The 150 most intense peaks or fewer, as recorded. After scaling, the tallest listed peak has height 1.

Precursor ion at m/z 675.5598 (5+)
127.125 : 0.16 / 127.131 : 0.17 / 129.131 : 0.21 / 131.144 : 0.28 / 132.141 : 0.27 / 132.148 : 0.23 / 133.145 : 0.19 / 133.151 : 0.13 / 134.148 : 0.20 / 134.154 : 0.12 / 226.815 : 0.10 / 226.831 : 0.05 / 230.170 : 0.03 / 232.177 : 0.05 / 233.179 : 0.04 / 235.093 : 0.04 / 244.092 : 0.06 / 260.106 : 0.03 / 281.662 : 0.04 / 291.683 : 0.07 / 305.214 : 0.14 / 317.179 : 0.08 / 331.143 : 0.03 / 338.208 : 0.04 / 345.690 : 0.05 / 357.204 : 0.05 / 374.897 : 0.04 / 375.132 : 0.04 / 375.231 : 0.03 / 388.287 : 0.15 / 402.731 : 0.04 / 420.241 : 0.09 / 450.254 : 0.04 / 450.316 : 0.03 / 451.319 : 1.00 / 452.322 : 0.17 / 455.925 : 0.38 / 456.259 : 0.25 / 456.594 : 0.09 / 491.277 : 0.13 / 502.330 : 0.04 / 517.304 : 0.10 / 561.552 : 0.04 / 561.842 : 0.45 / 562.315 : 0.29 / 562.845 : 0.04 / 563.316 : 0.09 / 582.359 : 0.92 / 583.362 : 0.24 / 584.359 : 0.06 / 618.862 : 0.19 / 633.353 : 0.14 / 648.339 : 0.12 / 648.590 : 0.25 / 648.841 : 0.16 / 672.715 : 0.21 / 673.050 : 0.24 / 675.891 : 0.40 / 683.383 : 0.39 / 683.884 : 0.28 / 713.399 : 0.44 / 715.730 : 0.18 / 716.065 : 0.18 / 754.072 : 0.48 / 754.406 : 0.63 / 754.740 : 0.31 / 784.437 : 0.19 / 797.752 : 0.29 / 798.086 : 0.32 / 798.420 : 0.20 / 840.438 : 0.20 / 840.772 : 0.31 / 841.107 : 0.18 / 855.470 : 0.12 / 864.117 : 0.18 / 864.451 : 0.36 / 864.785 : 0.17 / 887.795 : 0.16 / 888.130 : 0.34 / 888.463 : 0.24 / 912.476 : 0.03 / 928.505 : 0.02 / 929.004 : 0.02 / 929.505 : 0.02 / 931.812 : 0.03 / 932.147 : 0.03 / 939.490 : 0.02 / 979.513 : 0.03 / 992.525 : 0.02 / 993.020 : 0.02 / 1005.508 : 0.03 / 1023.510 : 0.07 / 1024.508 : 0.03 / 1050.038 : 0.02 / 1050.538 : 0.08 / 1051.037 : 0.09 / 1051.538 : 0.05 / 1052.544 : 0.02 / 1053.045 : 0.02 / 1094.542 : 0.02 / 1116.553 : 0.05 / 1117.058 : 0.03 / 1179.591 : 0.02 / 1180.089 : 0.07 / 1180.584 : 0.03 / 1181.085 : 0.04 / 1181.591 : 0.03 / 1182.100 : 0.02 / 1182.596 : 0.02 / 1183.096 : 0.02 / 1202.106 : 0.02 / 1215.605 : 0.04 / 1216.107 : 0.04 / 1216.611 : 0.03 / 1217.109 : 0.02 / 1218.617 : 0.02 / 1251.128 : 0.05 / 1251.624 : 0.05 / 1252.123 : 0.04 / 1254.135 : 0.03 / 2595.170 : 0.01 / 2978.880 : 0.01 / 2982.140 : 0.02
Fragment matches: [(127.125, "reporter ion"), (127.131, "reporter ion"), (129.131, "reporter ion"), (131.144, "reporter ion"), (132.141, "reporter ion"), (132.148, "reporter ion"), (133.145, "reporter ion"), (133.151, "reporter ion"), (134.148, "reporter ion"), (134.154, "reporter ion"), (244.092, "internal NE"), (260.106, "internal MQ"), (291.683, "y2++"), (305.214, "intact tag"), (331.143, "internal MQA"), (357.204, "y3++"), (375.132, "internal NEM"), (420.241, "b1"), (451.319, "y1"), (452.322, "y1 isotope"), (491.277, "b2"), (561.842, "b6++"), (562.315, "b3"), (563.316, "b3 isotope"), (582.359, "y2"), (583.362, "y2 isotope"), (618.862, "b7++"), (633.353, "b4"), (672.715, "b11+++"), (673.050, "b11+++ isotope"), (683.383, "b8++"), (683.884, "b8++ isotope"), (713.399, "y3"), (715.730, "b12+++"), (716.065, "b12+++ isotope"), (754.072, "b13+++"), (754.406, "b13+++ isotope"), (754.740, "b13+++ 2nd isotope"), (784.437, "y4"), (797.752, "b14+++"), (798.086, "b14+++ isotope"), (798.420, "b14+++ 2nd isotope"), (840.438, "b15+++"), (840.772, "b15+++ isotope"), (841.107, "b15+++ 2nd isotope"), (855.470, "y5"), (864.117, "b16+++"), (864.451, "b16+++ isotope"), (864.785, "b16+++ 2nd isotope"), (887.795, "b17+++"), (888.130, "b17+++ isotope"), (888.463, "b17+++ 2nd isotope"), (939.490, "y11++")]
Match: [TMTpro]-DAAAGK[TMTpro]NEMSK[TMTpro]EDMQAAMMK[TMTpro] (near certain)
Molecular formula: C117[13C]28H245N29[15N]8O44S4
Calculated mass: 3372.7656 Da
Share of listed intensity explained: 75%
Cleavages seen: 17 of 19
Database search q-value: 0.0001
Protein: Peptidyl-prolyl cis-trans isomerase (fkpA, Q6MK44)
Location: 63-82
Species: Bdellovibrio bacteriovorus
Neutral mass: 3372.763 Da

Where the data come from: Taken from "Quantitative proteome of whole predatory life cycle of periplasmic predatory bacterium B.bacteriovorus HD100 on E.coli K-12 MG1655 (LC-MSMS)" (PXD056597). The sample analysed here came from Bdellovibrio bacteriovorus HD100. Conditions of this sample: strain: HD100 and K-12 MG1655; material: cell pellet; genotype: wild type; medium: Ca/HEPES buffer. The enzyme used for digestion was trypsin. Instrument | Orbitrap Fusion Lumos.